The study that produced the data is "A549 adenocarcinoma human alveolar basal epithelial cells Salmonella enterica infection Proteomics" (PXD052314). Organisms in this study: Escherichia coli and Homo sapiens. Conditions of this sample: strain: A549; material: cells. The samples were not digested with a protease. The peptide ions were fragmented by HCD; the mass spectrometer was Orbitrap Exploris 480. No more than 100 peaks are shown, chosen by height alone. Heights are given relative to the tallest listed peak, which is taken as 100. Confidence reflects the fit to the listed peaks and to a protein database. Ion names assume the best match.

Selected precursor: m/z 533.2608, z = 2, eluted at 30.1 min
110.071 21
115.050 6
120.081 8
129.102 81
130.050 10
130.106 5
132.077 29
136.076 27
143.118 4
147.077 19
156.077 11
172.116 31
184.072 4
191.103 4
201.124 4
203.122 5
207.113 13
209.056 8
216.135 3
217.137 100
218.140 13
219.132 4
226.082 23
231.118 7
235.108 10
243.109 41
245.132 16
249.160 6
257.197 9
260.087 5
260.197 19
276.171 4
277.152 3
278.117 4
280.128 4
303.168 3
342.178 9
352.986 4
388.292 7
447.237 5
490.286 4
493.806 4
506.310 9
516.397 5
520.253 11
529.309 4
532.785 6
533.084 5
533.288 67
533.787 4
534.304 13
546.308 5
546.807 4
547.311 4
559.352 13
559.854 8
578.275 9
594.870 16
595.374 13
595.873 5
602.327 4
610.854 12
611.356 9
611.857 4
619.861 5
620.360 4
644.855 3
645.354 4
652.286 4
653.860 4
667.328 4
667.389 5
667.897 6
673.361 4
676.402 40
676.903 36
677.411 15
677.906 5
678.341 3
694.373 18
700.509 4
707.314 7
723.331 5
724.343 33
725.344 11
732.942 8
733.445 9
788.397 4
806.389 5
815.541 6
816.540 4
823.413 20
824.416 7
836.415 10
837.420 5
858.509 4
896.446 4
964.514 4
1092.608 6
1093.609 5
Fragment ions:
- y1 +Q, 147.077
- y2 +M, 278.117
- y4 +KN, 520.253
- y5 +F, 667.328
- y6 +G, 724.343
- y7 +V, 823.413
- b2 +NQ, 243.109
- b3 +V, 342.178
- b7, 788.397
- y1-NH3, 130.050
- y6-NH3, 707.314
- y7-NH3, 806.389
- b2-NH3, 226.082
- internal-GFKN, 447.237
- imm F, 120.081
- y6+i, 725.344
- y7+i, 824.416
What it could be:
1. NQVGFKNMQ, almost certain, 99%
PTMs: none; Elemental formula: C45H72N14O14S; Calculated monoisotopic mass: 1064.5073 Da; Mass error: -0.3 ppm; Share of listed intensity explained: 19%; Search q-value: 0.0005; Protein's organism: Homo sapiens; Measured neutral mass: 1064.507 Da; Order not fixed by the main ion series: N1-Q2, K6-N7